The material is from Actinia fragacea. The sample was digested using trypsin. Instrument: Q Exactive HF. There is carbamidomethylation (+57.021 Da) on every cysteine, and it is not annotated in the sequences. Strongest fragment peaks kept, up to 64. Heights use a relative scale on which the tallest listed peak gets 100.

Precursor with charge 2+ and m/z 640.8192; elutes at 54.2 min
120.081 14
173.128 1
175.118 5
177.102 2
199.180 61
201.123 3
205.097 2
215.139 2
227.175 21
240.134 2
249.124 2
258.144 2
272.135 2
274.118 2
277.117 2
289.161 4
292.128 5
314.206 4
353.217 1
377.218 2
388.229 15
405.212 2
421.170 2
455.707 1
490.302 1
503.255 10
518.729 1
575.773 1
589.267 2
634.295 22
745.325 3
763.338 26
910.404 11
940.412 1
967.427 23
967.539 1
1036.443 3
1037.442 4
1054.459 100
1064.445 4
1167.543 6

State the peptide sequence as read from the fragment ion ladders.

From precursor m/z 640.8192 and charge 2+, the neutral mass comes to 1279.624 Da.

y ions read from the C-terminal end; the starting point is water plus a proton (19.018):
y1 175.118: +156.100 = R
y2 289.161: +114.043 = N
y3 388.229: +99.068 = V
y4 503.255: +115.026 = D
y5 634.295: +131.040 = M
y6 763.338: +129.043 = E
y7 910.404: +147.066 = F
y8 967.427: +57.023 = G
y9 1054.459: +87.032 = S
y10 1167.543: +113.084 = L/I
Intact peptide (MH+) less the final y ion: 113.09 = L/I

b ladder as read from the N-terminus, with a proton (1.007) as the base:
b2 227.175: +226.168 = tentatively L/I + L/I
b3 314.206: +87.031 = S

Matched to LLSGFEMDVNR, 1279.623 Da calc. The mass differences alone cannot distinguish L from I.

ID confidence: 0.99
Fragment ions: 175.118 is y1 | 289.161 is y2 | 388.229 is y3 | 503.255 is y4 | 634.295 is y5 | 763.338 is y6 | 910.404 is y7 | 455.707 is y7^2 | 967.427 is y8 | 1054.459 is y9 | 1167.543 is y10 | 227.175 is b2 | 314.206 is b3 | 272.135 is y2-NH3 | 745.325 is y6-H2O | 1036.443 is y9-H2O | 518.729 is y9-H2O^2 | 353.217 is b4-H2O | 199.180 is a2 | 173.128 is LS-CO internal | 177.102 is GF-CO internal | 201.123 is LS internal | 205.097 is GF internal | 240.134 is LSG-H2O internal | 249.124 is FE-CO internal | 258.144 is LSG internal | 274.118 is SGF-H2O internal | 277.117 is FE internal | 292.128 is SGF internal | 405.212 is LSGF internal | 421.170 is SGFE internal | 120.081 is imm F | 1037.442 is y9-H2O isotope